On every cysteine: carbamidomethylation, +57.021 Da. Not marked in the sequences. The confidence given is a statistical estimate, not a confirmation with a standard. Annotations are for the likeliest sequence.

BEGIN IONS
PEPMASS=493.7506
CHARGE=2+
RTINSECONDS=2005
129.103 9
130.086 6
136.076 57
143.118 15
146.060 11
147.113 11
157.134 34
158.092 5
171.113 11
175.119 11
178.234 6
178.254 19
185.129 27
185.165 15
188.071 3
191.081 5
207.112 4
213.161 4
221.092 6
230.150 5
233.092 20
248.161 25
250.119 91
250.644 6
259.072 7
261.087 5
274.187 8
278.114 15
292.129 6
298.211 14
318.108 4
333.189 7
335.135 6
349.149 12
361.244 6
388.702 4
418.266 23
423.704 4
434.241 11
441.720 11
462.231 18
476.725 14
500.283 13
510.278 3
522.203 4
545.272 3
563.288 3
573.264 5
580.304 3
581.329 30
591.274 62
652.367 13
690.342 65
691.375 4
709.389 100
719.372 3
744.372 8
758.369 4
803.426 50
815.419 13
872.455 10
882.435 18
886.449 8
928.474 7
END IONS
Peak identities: 709.39 -> y7, 250.12 -> a2, 136.08 -> imm. Y, 581.33 -> y5, 248.16 -> y2, 418.27 -> y4, 143.12 -> int. GL-CO, 278.11 -> b2, 652.37 -> y6, 349.15 -> int. GAYG, 147.11 -> y1, 171.11 -> int. GL, 872.46 -> y8, 129.10 -> y1-H2O, 292.13 -> int. YGA, 221.09 -> int. YG, 335.14 -> b3, 361.24 -> y3, 130.09 -> y1-NH3, 230.15 -> y2-H2O, 261.09 -> b2-NH3, 318.11 -> b3-NH3, 691.38 -> y7-H2O
Call: NYGAYGLTK [almost certain]
Chemical formula: C45H67N11O14
Mass error: -0.3 ppm
Matched intensity: 47%
Cleavages seen: 8 of 8
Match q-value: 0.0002
Residues whose order the peaks leave open: none

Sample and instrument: The sample was sourced from Moorella thermoacetica ATCC 39073. Conditions of this sample: strain: ATCC 39073. Protease: trypsin. Instrument = Orbitrap Fusion Lumos; fragmentation = HCD.